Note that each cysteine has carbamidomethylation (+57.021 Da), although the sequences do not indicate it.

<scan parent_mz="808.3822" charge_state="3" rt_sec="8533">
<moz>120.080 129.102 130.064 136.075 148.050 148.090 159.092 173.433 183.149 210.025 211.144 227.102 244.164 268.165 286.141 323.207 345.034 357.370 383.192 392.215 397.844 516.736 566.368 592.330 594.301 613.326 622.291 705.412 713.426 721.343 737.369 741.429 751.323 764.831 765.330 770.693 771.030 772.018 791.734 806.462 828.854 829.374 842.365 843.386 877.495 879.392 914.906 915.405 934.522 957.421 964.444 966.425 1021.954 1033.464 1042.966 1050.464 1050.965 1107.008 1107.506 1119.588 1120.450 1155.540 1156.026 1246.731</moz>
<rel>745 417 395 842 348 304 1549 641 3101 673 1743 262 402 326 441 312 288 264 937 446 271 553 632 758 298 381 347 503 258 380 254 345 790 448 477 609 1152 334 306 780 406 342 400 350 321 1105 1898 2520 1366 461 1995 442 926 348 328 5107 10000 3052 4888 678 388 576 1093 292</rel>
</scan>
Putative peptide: LPIGDVATQYFADR[+10.0083]DMFCAGR[+10.0083]
Conf.: confident
Modifications: a heavy SILAC label on R14 and a heavy SILAC label on R21
Share of listed intensity explained: 70%
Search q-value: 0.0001
Taxon: Homo sapiens
Neutral mass: 2422.125 Da
Peak annotations: Imm-F 120.080, Imm-Y 136.075, a2 183.149, b2 211.144, int PIG 268.165, int IGD 286.141, int PIGD 383.192, y8(2+) 516.736, y6 751.323, y12(2+) 764.831, y12(2+)+i 765.330, y20(3+) 770.693, y20(3+)+i 771.030, y13(2+) 828.854, y14(2+) 879.392, y15(2+) 914.906, y15(2+)+i 915.405, y16(2+) 964.444, y17(2+) 1021.954, y18(2+) 1050.464, y18(2+)+i 1050.965, y19(2+) 1107.008, y19(2+)+i 1107.506, y20(2+) 1155.540

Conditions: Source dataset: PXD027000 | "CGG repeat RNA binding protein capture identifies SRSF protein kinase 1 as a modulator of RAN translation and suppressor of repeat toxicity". Species sampled: Homo sapiens. Sample details: strain: HEK293T; material: cells; extract: FLAG pull-down of PP7-tagged RNA. The peptides come from proteins digested with trypsin. Instrument and fragmentation method: Orbitrap Fusion, HCD.